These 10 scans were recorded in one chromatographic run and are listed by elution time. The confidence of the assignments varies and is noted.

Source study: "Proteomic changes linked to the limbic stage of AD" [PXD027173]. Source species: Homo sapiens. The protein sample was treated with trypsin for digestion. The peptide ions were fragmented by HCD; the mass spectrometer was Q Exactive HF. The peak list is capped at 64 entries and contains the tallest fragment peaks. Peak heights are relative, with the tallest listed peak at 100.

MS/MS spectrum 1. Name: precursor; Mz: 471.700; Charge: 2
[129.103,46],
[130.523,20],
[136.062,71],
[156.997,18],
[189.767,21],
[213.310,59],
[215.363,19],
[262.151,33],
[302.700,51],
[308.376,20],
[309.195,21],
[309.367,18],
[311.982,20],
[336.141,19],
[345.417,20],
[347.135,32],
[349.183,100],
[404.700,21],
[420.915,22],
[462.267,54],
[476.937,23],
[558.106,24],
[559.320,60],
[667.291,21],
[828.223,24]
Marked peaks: 262.151 [y2+]; 349.183 [y3+]; 462.267 [y4+]; 559.320 [y5+]
Peptide call: ESS[+79.9663]PLSSR, 0.80; else ES[+79.9663]SPLSSR, 0.20
These differ only in where the modification sits.
Protein: Phosphatidate phosphatase LPIN1 (LPIN1, Q14693)

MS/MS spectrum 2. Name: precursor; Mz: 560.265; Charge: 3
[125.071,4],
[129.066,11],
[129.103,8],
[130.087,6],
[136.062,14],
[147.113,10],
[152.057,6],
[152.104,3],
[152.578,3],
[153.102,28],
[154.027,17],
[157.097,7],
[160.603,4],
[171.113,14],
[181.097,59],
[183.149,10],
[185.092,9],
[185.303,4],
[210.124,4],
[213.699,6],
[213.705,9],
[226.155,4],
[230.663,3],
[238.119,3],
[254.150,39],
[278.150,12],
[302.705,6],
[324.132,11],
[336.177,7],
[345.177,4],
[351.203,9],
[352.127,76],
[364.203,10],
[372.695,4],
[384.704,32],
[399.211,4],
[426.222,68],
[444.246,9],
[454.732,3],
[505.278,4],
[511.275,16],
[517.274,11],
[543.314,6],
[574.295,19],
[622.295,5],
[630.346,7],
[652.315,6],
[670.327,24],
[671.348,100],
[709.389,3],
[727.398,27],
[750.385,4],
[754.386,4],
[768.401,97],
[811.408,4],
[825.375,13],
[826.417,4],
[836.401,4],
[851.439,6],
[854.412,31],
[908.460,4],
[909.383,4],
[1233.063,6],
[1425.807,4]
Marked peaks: 147.113 [y1+]; 825.375 [y7+]; 129.066 [b2+]; 399.211 [b5+]; 670.327 [b8+]; 854.412 [b10+]; 129.103 [y1-H2O+]; 130.087 [y1-NH3+]; 345.177 [y3-H3PO4+]; 444.246 [y4-H3PO4+]; 543.314 [y5-H3PO4+]; 630.346 [y6-H3PO4+]; 727.398 [y7-H3PO4+]; 364.203 [y7-H3PO4++]; 652.315 [b8-H2O+]; 836.401 [b10-H2O+]; 826.417 [a10+]
Peptide call: AGGGRPSSPSPSVVS[+79.9663]EK, 0.98
PTMs: phosphorylation on S15
Elemental formula: C66H112N21O28P
Share of listed intensity explained: 19%
Protein: Calcium-dependent secretion activator 1 (CADPS, Q9ULU8)

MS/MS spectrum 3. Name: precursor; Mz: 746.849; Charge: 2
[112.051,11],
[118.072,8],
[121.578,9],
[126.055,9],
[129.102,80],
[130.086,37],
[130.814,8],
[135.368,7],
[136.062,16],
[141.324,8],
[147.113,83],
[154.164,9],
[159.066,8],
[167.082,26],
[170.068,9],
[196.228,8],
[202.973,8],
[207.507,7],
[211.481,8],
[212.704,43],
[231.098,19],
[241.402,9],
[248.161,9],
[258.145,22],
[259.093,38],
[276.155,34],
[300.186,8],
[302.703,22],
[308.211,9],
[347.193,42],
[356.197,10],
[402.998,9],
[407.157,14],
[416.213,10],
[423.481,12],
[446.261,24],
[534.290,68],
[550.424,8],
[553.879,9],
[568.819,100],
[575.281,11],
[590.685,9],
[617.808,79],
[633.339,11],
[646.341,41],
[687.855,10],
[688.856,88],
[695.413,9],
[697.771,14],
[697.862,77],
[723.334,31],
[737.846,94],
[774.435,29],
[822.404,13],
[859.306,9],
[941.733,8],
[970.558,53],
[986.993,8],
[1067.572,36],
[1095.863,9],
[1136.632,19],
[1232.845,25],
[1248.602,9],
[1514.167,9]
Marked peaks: 147.113 [y1+]; 276.155 [y2+]; 347.193 [y3+]; 446.261 [y4+]; 646.341 [y6+]; 774.435 [y7+]; 970.558 [y9+]; 617.808 [y11++]; 259.093 [b2+]; 129.102 [y1-H2O+]; 130.086 [y1-NH3+]; 258.145 [y2-H2O+]; 1136.632 [y11-H3PO4+]; 568.819 [y11-H3PO4++]; 633.339 [y12-H3PO4++]; 1248.602 [b12-H3PO4+]; 231.098 [a2+]; 697.862 [precursor-H3PO4++]; 737.846 [precursor-H2O++]
Peptide call: EEPS[+79.9663]PVKAEVAEK, 0.99
PTMs: phosphorylation on S4
Elemental formula: C61H102N15O26P
Share of listed intensity explained: 56%
Protein: Microtubule-associated protein 1B (MAP1B, P46821)

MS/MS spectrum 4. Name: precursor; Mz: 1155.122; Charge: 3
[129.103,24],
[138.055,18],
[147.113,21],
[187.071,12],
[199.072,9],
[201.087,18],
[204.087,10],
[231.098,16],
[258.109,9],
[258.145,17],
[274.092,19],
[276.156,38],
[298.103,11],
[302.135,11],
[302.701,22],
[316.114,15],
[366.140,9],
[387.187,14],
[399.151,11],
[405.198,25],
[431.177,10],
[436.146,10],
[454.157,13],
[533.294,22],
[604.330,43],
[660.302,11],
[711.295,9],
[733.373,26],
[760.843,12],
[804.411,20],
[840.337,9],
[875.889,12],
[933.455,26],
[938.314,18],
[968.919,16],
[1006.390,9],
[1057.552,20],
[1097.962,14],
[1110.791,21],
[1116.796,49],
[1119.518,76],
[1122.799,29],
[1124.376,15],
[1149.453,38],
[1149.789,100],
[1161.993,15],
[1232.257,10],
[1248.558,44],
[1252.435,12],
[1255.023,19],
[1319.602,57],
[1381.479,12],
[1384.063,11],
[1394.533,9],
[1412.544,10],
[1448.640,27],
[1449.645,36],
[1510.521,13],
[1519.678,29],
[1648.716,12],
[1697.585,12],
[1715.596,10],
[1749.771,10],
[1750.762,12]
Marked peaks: 147.113 [y1+]; 276.156 [y2+]; 405.198 [y3+]; 533.294 [y4+]; 604.330 [y5+]; 733.373 [y6+]; 804.411 [y7+]; 933.455 [y8+]; 1119.518 [y10+]; 1248.558 [y11+]; 1319.602 [y12+]; 660.302 [y12++]; 1448.640 [y13+]; 1519.678 [y14+]; 1648.716 [y15+]; 1749.771 [y16+]; 187.071 [b2+]; 129.103 [y1-H2O+]; 258.145 [y2-H2O+]; 387.187 [y3-H2O+]; 938.314 [b8-H2O+]; 1124.376 [b10-H2O+]; 1252.435 [b11-H2O+]; 1381.479 [b12-H2O+]; 1510.521 [b13-H2O+]; 1697.585 [b15-NH3+]; 1149.453 [precursor-NH3+++]; 201.087 [internal EA]; 231.098 [internal ET]; 258.109 [internal EQ]; 298.103 [internal EEG-H2O]; 302.135 [internal TEA]; 316.114 [internal EEG]; 431.177 [internal ETEA]; 1149.789 [precursor-NH3+++ 13C]; 1449.645 [y13+ 13C]; 1750.762 [y16+ 13C]
Peptide call: EGSS[+79.9663]EKEEGEQEEGETEAEAEGEEAEAKEEK, 0.50; else EGS[+79.9663]SEKEEGEQEEGETEAEAEGEEAEAKEEK, 0.50
These differ only in where the modification sits.
Protein: Neurofilament medium polypeptide (NEFM, P07197)

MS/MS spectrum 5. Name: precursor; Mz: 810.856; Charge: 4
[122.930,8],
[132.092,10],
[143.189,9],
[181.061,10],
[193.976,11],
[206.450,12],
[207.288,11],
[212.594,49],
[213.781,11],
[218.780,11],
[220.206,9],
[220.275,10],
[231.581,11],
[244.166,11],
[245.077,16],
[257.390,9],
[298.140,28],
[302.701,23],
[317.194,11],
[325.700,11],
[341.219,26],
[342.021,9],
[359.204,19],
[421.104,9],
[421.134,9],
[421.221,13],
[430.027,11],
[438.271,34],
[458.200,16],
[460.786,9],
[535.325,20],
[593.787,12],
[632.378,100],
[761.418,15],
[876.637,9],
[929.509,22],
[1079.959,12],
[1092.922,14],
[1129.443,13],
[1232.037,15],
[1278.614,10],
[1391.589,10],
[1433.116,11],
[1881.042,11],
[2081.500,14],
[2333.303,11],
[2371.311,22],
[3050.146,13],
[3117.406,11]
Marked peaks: 244.166 [y2+]; 341.219 [y3+]; 438.271 [y4+]; 535.325 [y5+]; 632.378 [y6+]; 761.418 [y7+]; 929.509 [y9+]; 458.200 [b4+]; 298.140 [internal PAE]
Peptide call: RADDFPVRDDPS[+79.9663]DVTDEDEGPAEPPPPPK, 0.60; else RADDFPVRDDPSDVT[+79.9663]DEDEGPAEPPPPPK, 0.30
These differ only in where the modification sits.
Protein: Rab-like protein 6 (RABL6, Q3YEC7)

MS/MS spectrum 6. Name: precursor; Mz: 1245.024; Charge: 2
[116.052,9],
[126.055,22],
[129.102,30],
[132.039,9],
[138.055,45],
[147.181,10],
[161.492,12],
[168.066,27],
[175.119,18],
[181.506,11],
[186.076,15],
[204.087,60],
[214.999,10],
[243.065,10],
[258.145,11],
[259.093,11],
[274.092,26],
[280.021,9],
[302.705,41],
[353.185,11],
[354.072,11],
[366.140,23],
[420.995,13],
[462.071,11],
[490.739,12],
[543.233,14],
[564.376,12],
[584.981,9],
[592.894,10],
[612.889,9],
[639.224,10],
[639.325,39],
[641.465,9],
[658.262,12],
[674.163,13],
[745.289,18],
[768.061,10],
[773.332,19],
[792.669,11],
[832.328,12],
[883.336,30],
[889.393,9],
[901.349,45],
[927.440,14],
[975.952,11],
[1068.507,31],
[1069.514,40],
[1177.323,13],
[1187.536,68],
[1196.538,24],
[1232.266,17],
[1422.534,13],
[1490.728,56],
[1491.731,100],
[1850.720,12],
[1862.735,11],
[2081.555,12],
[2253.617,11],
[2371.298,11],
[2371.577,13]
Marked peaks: 175.119 [y1+]; 639.325 [y5+]; 1068.507 [y10+]; 1490.728 [y14+]; 658.262 [b6+]; 745.289 [b7+]; 832.328 [b8+]; 1850.720 [b18+]; 901.349 [b9-H3PO4+]; 1069.514 [y10+ 13C]; 1491.731 [y14+ 13C]
Peptide call: TATC[+57.0215]HSSSS[+79.9663]PPIDAASAEPYGFR, 0.90
PTMs: carbamidomethylation on C4 and phosphorylation on S9
Elemental formula: C102H154N29O40PS
Share of listed intensity explained: 32%
Protein: Microtubule-associated protein 1B (MAP1B, P46821)

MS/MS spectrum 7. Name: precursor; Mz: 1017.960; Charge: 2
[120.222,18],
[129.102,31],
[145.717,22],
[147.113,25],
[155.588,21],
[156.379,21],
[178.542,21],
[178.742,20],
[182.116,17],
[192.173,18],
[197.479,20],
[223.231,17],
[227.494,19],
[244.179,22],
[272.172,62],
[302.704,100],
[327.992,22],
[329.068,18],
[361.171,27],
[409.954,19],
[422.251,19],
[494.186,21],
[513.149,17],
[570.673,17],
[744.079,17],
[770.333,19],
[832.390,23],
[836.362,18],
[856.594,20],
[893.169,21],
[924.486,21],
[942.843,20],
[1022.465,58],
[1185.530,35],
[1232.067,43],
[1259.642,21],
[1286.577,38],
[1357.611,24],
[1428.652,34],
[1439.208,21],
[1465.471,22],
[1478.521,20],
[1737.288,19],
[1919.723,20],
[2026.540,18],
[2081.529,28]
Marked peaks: 272.172 [y2+]; 1022.465 [y9+]; 1185.530 [y10+]; 1286.577 [y11+]; 1357.611 [y12+]; 1428.652 [y13+]; 494.186 [b5+]; 924.486 [y9-H3PO4+]; 1259.642 [y12-H3PO4+]; 832.390 [b9-H2O+]
Peptide call: GSEGYLAATYPTVGQTS[+79.9663]PR, 0.85
PTMs: phosphorylation on S17
Elemental formula: C85H132N23O33P
Share of listed intensity explained: 29%
Protein: Neurofibromin (NF1, P21359)

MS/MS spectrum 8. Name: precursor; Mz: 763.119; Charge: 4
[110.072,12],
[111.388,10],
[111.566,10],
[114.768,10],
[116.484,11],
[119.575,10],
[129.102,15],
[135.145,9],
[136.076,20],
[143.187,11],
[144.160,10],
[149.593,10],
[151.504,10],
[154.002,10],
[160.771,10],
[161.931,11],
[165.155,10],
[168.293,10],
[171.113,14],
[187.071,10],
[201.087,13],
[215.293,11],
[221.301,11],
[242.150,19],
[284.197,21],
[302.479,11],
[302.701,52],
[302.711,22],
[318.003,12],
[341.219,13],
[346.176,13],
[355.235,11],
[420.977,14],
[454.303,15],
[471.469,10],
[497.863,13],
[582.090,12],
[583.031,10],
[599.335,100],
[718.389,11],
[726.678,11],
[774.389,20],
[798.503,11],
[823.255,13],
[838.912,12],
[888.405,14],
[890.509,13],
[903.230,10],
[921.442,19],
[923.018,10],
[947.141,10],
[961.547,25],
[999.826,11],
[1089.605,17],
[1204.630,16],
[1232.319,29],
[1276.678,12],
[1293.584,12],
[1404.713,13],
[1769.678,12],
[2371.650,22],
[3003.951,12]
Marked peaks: 599.335 [y5+]; 171.113 [b2+]; 284.197 [b3+]; 355.235 [b4+]; 454.303 [b5+]; 890.509 [b9+]; 961.547 [b10+]; 1089.605 [b11+]; 1204.630 [b12+]; 1404.713 [b14+]; 774.389 [y14-H3PO4++]; 838.912 [y15-H3PO4++]; 242.150 [internal GIA]; 341.219 [internal GIAV]; 110.072 [imm H]
Peptide call: LGIAVIHGEAQDAES[+79.9663]DLVDGRHSPPMVR, 0.50; else LGIAVIHGEAQDAESDLVDGRHS[+79.9663]PPMVR, 0.40
These differ only in where the modification sits.
Protein: Phosphoribosyl pyrophosphate synthase-associated protein 2 (PRPSAP2, O60256)

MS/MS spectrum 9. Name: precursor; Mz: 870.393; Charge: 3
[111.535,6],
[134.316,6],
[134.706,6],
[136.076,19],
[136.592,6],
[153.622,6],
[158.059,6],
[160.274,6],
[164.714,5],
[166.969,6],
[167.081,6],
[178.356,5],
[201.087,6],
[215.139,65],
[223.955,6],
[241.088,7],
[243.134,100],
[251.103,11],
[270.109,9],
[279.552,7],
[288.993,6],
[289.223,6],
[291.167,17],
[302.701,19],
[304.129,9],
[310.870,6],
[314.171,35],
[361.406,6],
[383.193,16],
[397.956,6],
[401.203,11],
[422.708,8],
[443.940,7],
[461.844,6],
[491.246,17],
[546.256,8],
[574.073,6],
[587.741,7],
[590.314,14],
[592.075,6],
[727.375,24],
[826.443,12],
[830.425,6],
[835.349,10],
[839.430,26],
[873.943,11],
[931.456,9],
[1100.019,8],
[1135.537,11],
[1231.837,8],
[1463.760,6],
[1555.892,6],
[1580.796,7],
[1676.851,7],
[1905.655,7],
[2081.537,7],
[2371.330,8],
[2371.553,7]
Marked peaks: 291.167 [y3+]; 491.246 [y5+]; 590.314 [y6+]; 727.375 [y7+]; 826.443 [y8+]; 1676.851 [y16+]; 243.134 [b2+]; 314.171 [b3+]; 401.203 [b4+]; 383.193 [b4-H2O+]; 546.256 [b5-H2O+]; 835.349 [b8-H3PO4+]; 215.139 [a2+]; 201.087 [internal EA]; 251.103 [internal SY]; 136.076 [imm Y]
Peptide call: LEASYSDS[+79.9663]PPGEEDLLVHVAEGSK, 0.75; else LEASYS[+79.9663]DSPPGEEDLLVHVAEGSK, 0.10
These differ only in where the modification sits.
Protein: Autophagy-related protein 9A (ATG9A, Q7Z3C6)

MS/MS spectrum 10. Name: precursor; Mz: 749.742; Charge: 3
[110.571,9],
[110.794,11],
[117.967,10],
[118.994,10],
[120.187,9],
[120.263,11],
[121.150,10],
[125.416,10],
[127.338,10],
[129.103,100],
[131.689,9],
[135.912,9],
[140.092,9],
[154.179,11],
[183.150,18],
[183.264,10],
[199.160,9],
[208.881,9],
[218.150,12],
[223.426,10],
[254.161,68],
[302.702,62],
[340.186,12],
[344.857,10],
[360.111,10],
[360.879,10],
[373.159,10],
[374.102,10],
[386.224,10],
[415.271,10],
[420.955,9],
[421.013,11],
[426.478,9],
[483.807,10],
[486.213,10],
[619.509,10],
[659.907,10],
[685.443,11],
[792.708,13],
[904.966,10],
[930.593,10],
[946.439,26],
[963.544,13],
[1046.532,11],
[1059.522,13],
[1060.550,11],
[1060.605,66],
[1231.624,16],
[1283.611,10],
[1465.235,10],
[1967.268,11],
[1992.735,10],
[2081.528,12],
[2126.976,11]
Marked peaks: 218.150 [y2+]; 963.544 [y9+]; 1060.605 [y10+]; 254.161 [b2+]; 946.439 [b8+]; 1059.522 [b9+]; 129.103 [y1-H2O+]; 340.186 [internal PIE]
Peptide call: RPSS[+79.9663]PLIDIKPIEFGVLSAK, 0.70; else RPS[+79.9663]SPLIDIKPIEFGVLSAK, 0.20
These differ only in where the modification sits.
Protein: Synaptotagmin-17 (SYT17, Q9BSW7)